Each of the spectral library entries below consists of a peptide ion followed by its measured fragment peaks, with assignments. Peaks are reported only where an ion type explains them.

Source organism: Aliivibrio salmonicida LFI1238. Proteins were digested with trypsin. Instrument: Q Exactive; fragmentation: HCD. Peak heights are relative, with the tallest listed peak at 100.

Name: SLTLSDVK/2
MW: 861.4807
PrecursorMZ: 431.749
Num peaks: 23
60.045 7 a1
72.081 19 Imm-V
74.061 7 Imm-T
84.081 11 Imm-K-NH3
86.097 68 Imm-L/I
129.102 17 y1-H2O
130.086 6 y1-NH3
147.113 17 y1
173.129 100 a2
183.113 6 b2-H2O
187.144 10 internal LT-CO
197.129 2 internal LT-H2O
201.123 22 b2
215.139 8 internal LT
228.171 3 y2-H2O
246.181 22 y2
284.160 2 b3-H2O
302.171 3 b3
316.151 2 internal LSD
417.197 3 internal TLSD
448.241 6 y4
561.323 3 y5
662.371 10 y6
Confidence in the match: almost certain